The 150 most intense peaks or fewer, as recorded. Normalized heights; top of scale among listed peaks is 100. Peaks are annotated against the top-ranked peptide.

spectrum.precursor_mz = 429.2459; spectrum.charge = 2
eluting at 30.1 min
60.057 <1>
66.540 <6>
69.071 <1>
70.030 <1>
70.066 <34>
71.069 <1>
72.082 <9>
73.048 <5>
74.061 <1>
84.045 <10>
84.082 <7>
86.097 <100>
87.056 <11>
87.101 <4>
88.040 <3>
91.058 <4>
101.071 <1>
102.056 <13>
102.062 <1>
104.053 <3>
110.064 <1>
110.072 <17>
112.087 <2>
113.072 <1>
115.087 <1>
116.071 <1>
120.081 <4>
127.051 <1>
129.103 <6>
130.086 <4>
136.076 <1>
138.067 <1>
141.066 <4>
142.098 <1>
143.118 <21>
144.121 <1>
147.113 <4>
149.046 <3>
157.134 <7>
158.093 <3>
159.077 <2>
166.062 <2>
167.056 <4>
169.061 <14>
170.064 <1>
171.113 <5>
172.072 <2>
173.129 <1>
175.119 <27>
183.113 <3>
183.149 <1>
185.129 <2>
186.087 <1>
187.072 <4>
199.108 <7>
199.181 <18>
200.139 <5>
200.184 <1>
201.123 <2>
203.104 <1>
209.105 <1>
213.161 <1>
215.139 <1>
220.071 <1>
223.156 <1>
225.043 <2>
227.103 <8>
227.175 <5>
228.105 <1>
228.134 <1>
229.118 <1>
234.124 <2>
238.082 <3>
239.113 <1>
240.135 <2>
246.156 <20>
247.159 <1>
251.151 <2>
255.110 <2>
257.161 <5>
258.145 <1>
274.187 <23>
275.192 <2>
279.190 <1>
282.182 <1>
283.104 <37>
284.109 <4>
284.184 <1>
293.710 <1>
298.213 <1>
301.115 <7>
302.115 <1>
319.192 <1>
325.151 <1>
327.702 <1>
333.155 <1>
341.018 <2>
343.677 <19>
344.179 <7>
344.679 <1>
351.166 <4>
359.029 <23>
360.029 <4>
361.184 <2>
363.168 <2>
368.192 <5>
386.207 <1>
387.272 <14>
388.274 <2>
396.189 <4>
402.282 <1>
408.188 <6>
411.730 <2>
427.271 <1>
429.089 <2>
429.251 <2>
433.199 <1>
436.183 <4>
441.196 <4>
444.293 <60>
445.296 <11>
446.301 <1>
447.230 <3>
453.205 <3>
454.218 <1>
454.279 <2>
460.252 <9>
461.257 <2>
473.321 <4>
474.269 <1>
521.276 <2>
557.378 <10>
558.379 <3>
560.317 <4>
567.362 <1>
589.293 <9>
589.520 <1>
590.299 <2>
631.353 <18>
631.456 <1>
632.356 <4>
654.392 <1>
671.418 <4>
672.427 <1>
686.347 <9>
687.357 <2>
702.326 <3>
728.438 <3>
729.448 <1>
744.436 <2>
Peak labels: 175.119 y1, 274.187 y2, 387.272 y3, 444.293 y4, 557.378 y5, 279.190 y5^2+, 671.418 y6, 728.438 y7, 187.072 b2, 301.115 b3, 158.093 y1-NH3, 257.161 y2-NH3, 427.271 y4-NH3, 654.392 y6-NH3, 327.702 y6-NH3^2+, 169.061 b2-H2O, 283.104 b3-H2O, 396.189 b4-H2O, 453.205 b5-H2O, 102.056 a1, 159.077 a2, 143.118 int(LG-CO), 171.113 int(LG), 172.072 int(GN), 200.139 int(NL-CO), 213.161 int(IV), 228.134 int(NL), 72.082 immonium V, 84.045 immonium E-H2O, 86.097 immonium L/I, 87.056 immonium N, 112.087 immonium R-NH3, 87.101 immonium L/I 13C, 144.121 int(LG-CO) 13C, 170.064 b2-H2O 13C, 275.192 y2 13C, 284.109 b3-H2O 13C, 302.115 b3 13C, 388.274 y3 13C, 445.296 y4 13C, 446.301 y4 13C2, 558.379 y5 13C, 672.427 y6 13C
Proposed sequence: EGNLGIVR 99%
Calculated mass: 856.4767 Da
Share of listed intensity explained: 53%
Bond coverage: 7 of 7
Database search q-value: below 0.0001
Neutral mass: 856.477 Da
Residues whose order the peaks leave open: none

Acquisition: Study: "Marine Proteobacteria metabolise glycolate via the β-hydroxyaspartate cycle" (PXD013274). In terms of species, the sample is from Paracoccus denitrificans PD1222. Protease used: trypsin. The experiment used Q Exactive as its mass spectrometer.